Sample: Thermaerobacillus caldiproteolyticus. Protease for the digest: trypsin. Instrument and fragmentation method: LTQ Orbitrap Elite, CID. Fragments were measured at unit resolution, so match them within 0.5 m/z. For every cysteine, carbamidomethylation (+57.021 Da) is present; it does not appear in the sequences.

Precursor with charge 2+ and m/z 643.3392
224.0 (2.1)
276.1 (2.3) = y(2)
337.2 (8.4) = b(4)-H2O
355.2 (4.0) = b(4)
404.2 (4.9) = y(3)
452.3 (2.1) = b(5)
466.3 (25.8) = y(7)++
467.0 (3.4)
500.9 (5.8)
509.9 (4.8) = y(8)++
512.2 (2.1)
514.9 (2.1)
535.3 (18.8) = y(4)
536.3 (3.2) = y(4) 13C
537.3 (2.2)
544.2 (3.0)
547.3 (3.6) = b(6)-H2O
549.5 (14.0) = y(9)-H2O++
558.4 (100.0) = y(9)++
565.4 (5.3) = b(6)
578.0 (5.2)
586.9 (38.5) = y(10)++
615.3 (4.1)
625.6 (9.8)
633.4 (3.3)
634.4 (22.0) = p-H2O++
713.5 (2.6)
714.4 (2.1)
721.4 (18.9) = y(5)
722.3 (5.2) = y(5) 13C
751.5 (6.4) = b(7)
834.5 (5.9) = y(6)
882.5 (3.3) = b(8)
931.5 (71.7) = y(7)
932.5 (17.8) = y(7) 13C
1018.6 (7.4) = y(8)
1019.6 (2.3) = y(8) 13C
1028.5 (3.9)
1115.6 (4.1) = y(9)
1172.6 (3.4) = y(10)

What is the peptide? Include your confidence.
IGPSPLWMQTR
Match confidence: 0.99

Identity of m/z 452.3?
Identity of m/z 452.3: b(5) - the first 5 residues (IGPSP), charge 1+.